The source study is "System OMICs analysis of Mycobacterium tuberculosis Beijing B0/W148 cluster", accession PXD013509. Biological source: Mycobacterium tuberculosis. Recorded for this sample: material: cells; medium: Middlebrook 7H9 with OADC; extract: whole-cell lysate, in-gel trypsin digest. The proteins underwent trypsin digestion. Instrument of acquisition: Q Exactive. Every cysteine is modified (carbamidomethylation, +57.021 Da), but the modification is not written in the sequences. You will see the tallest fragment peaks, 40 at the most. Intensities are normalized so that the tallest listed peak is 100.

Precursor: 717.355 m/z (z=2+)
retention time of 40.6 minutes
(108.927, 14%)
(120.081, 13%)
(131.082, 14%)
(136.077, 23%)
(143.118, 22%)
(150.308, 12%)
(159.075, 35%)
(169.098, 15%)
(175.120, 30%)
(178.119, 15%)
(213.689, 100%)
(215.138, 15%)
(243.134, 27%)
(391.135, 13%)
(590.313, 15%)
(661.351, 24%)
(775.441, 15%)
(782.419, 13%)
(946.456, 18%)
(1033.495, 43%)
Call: SALESGDIATWQR (99%)
Modified residues: none
Monoisotopic mass: 1432.6947 Da
Bonds covered: 6 of 12
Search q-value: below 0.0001
Precursor neutral mass: 1432.695 Da
Peak identities: 131.082 is a2; 159.075 is b2; 175.120 is y1; 590.313 is y4; 661.351 is y5; 946.456 is y8; 1033.495 is y9